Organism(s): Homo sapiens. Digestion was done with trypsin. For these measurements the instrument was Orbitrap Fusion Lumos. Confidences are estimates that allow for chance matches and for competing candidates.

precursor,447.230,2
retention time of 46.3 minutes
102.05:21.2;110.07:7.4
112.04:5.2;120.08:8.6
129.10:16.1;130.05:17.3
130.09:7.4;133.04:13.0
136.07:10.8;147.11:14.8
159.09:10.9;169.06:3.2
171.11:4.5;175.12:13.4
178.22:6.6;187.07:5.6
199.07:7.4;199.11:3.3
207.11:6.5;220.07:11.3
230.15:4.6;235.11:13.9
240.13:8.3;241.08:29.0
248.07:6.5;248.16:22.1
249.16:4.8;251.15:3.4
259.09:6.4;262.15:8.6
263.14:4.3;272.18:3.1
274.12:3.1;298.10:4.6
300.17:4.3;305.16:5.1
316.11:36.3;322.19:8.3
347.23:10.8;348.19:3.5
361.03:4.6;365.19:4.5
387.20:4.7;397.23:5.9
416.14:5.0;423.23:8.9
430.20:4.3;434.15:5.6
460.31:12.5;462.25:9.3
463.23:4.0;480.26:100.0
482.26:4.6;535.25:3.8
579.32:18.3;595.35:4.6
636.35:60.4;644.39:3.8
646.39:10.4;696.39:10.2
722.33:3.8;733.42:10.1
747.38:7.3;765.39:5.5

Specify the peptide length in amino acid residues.
Its length is 7 residues.

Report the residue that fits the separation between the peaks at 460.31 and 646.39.
Observed 186.08, residue mass 186.08, matched to tryptophan (W).

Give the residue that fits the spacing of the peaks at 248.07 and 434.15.
Delta = 186.08; match: tryptophan (W) (residue mass 186.08).

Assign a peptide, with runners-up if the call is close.
C(cam)SWLVTK (very strong)

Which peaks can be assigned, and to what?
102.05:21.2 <n/a>;110.07:7.4 <n/a>
112.04:5.2 <n/a>;120.08:8.6 <n/a>
129.10:16.1 <y1-H2O>;130.05:17.3 <n/a>
130.09:7.4 <y1-NH3>;133.04:13.0 <a1>
136.07:10.8 <n/a>;147.11:14.8 <y1>
159.09:10.9 <imm W>;169.06:3.2 <n/a>
171.11:4.5 <n/a>;175.12:13.4 <n/a>
178.22:6.6 <n/a>;187.07:5.6 <n/a>
199.07:7.4 <n/a>;199.11:3.3 <n/a>
207.11:6.5 <n/a>;220.07:11.3 <a2>
230.15:4.6 <y2-H2O>;235.11:13.9 <n/a>
240.13:8.3 <n/a>;241.08:29.0 <n/a>
248.07:6.5 <b2>;248.16:22.1 <y2>
249.16:4.8 <n/a>;251.15:3.4 <n/a>
259.09:6.4 <n/a>;262.15:8.6 <n/a>
263.14:4.3 <n/a>;272.18:3.1 <n/a>
274.12:3.1 <n/a>;298.10:4.6 <n/a>
300.17:4.3 <n/a>;305.16:5.1 <n/a>
316.11:36.3 <n/a>;322.19:8.3 <n/a>
347.23:10.8 <y3>;348.19:3.5 <n/a>
361.03:4.6 <n/a>;365.19:4.5 <n/a>
387.20:4.7 <internal-SWL>;397.23:5.9 <n/a>
416.14:5.0 <b3-H2O>;423.23:8.9 <n/a>
430.20:4.3 <n/a>;434.15:5.6 <b3>
460.31:12.5 <y4>;462.25:9.3 <n/a>
463.23:4.0 <n/a>;480.26:100.0 <n/a>
482.26:4.6 <n/a>;535.25:3.8 <n/a>
579.32:18.3 <n/a>;595.35:4.6 <n/a>
636.35:60.4 <n/a>;644.39:3.8 <n/a>
646.39:10.4 <y5>;696.39:10.2 <n/a>
722.33:3.8 <n/a>;733.42:10.1 <y6>
747.38:7.3 <n/a>;765.39:5.5 <n/a>